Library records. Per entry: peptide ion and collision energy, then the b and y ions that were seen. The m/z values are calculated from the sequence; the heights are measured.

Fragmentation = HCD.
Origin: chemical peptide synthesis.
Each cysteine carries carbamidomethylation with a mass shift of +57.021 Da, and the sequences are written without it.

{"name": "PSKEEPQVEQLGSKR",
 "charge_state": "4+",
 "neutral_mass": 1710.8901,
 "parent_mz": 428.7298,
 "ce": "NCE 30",
 "mz_array": [157.097, 175.119, 185.092, 224.137, 280.679, 286.140, 303.214, 313.187, 334.666, 344.709, 381.216, 390.246, 398.695, 409.230, 424.230, 442.230, 447.267, 448.230, 458.764, 509.942, 512.751, 522.793, 538.953, 560.352, 576.780, 688.410, 700.362, 796.384, 817.453, 916.521],
 "intensity_array": [105, 289, 154, 110, 97, 94, 50, 81, 113, 79, 345, 192, 195, 201, 286, 71, 999, 102, 467, 45, 244, 62, 217, 355, 128, 238, 108, 61, 141, 73],
 "ion": ["b3 2+", "y1", "b2", "y4 2+", "y5 2+", "b5 2+", "y2", "b3", "b6 2+", "y6 2+", "y10 3+", "y3", "b7 2+", "y7 2+", "y11 3+", "b4", "y4", "b8 2+", "y8 2+", "y13 3+", "b9 2+", "y9 2+", "y14 3+", "y5", "b10 2+", "y6", "y12 2+", "b7", "y7", "y8"]}

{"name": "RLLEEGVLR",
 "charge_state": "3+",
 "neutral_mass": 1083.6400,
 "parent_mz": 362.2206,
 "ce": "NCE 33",
 "mz_array": [175.119, 270.192, 288.203, 383.277, 387.271, 444.293, 512.319, 573.336],
 "intensity_array": [999, 166, 334, 145, 120, 299, 264, 127],
 "ion": ["y1", "b2", "y2", "b3", "y3", "y4", "b4", "y5"]}

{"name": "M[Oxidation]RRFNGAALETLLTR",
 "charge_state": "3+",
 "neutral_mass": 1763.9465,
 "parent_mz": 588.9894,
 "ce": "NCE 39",
 "mz_array": [175.119, 230.626, 276.167, 361.182, 389.251, 460.730, 502.335, 581.793, 603.382, 632.317, 688.859, 731.412, 732.425, 745.401, 845.509, 916.546, 987.583, 1044.605],
 "intensity_array": [999, 42, 159, 37, 300, 52, 296, 173, 894, 207, 58, 115, 897, 66, 448, 251, 62, 68],
 "ion": ["y1", "b3 2+", "y2", "b5 2+", "y3", "b8 2+", "y4", "b10 2+", "y5", "b11 2+", "b12 2+", "y13 2+", "y6", "b13 2+", "y7", "y8", "y9", "y10"]}

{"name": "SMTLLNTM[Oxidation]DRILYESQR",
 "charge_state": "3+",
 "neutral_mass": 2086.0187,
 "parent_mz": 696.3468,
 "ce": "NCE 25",
 "mz_array": [175.119, 219.080, 320.127, 433.212, 519.252, 532.796, 546.296, 590.309, 682.315, 714.351, 771.372, 795.400, 827.914, 884.457, 934.980],
 "intensity_array": [31, 186, 173, 58, 21, 64, 19, 53, 72, 137, 735, 20, 912, 439, 999],
 "ion": ["y1", "b2", "b3", "b4", "y4", "y8 2+", "b5", "y9 2+", "y5", "y11 2+", "y12 2+", "y6", "y13 2+", "y14 2+", "y15 2+"]}

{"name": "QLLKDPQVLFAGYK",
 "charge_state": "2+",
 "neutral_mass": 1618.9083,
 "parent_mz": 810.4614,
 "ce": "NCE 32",
 "mz_array": [147.113, 242.150, 310.176, 355.234, 367.198, 438.235, 461.771, 483.329, 511.787, 518.313, 585.303, 598.356, 633.348, 689.890, 695.409, 698.387, 797.456, 922.536, 925.514, 1022.567, 1035.620, 1137.594, 1265.689, 1310.747, 1378.773],
 "intensity_array": [391, 501, 166, 323, 325, 317, 40, 18, 74, 33, 318, 87, 112, 98, 21, 270, 105, 18, 26, 999, 22, 422, 212, 20, 129],
 "ion": ["y1", "b2", "y2", "b3", "y3", "y4", "b8 2+", "b4", "y9 2+", "b9 2+", "y5", "b5", "y11 2+", "y12 2+", "b6", "y6", "y7", "b8", "y8", "y9", "b9", "y10", "y11", "b12", "y12"]}